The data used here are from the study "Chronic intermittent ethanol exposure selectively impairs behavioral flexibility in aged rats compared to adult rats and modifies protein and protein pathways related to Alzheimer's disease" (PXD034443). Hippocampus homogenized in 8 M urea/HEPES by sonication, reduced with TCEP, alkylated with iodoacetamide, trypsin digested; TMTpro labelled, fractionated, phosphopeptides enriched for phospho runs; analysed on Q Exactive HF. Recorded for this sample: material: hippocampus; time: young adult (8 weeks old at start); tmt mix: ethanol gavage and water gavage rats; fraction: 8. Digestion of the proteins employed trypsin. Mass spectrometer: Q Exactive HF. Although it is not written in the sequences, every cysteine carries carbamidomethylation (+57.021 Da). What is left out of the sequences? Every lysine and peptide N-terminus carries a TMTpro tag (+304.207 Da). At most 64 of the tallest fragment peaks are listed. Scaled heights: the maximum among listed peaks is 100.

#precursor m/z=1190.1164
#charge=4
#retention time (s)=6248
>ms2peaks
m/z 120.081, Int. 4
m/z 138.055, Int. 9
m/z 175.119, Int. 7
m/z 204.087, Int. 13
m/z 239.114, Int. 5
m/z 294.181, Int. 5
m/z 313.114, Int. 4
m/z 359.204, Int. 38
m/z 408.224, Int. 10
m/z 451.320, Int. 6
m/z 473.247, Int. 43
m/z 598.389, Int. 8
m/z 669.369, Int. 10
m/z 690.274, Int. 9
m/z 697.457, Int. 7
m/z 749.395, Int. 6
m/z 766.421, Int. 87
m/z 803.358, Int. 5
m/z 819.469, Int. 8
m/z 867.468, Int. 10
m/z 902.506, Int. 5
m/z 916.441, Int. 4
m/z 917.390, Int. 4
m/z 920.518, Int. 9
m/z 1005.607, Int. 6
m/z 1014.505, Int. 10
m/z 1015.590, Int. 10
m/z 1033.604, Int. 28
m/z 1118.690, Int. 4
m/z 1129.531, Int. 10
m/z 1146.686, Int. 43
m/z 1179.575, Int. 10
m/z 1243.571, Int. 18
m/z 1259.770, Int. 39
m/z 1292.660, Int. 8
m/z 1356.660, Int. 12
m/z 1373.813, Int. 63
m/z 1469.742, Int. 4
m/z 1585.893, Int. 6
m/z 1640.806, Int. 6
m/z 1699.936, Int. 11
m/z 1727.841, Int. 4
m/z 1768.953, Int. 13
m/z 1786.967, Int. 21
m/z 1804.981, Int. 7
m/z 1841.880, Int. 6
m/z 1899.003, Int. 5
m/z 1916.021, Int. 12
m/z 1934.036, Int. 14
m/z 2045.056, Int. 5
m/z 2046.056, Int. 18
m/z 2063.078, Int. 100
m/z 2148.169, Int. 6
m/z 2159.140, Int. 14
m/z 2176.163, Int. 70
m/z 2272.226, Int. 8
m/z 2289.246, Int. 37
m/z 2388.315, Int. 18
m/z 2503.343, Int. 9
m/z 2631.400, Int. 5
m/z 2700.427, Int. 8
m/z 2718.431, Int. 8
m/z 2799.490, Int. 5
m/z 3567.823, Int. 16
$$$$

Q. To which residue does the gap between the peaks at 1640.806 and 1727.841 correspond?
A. Delta = 87.035; match: serine (S) (residue mass 87.032).

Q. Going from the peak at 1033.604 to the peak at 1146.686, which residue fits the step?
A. Difference 113.082, in line with leucine or isoleucine (L/I) (residue mass 113.084).

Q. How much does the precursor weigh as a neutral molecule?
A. Evaluating 4 × (m/z − 1.00728) gives 4756.436 Da.

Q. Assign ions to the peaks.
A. y(1) 175.119; y(3) 359.204; y(4) 473.247; y(6) 669.369; y(7) 766.421; y(8) 867.468; y(9) 1014.505; y(10) 1129.531; y(11) 1243.571; y(12) 1356.660; y(13) 1469.742; y(15) 1640.806; y(16) 1727.841; y(17) 1841.880; b(4) 819.469; b(5) 920.518; b(6) 1033.604; b(7) 1146.686; b(8) 1259.770; b(9) 1373.813; b(11) 1585.893; b(12) 1699.936; b(13) 1786.967; b(14) 1934.036; b(15) 2063.078; b(16) 2176.163; b(17) 2289.246; b(18) 2388.315; b(19) 2503.343; b(20) 2631.400; b(21) 2718.431; b(34)^2+ 2045.056; y(7)-NH3 749.395; y(11)-CH4SO 1179.575; y(12)-CH4SO 1292.660; b(5)-H2O 902.506; b(6)-H2O 1015.590; b(13)-H2O 1768.953; b(14)-H2O 1916.021; b(15)-NH3 2046.056; b(16)-NH3 2159.140; b(17)-NH3 2272.226; b(21)-H2O 2700.427; b(22)-H2O 2799.490; a(6) 1005.607; a(7) 1118.690; a(16) 2148.169; internal PPV 294.181; internal PPVN 408.224; internal PDNSFE 690.274; Imm-F 120.081

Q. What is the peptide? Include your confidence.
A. THLYTLILNPDNSFEILVDQSVVNSGNLLNDM(ox)TPPVNPSR
Probability correct: 0.99

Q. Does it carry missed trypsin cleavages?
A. None.

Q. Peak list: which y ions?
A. y1, y3, y4, y6, y7, y8, y9, y10, y11, y12, y13, y15, y16 and y17.

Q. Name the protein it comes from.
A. Calnexin (Canx, P35565), residues 236 to 275.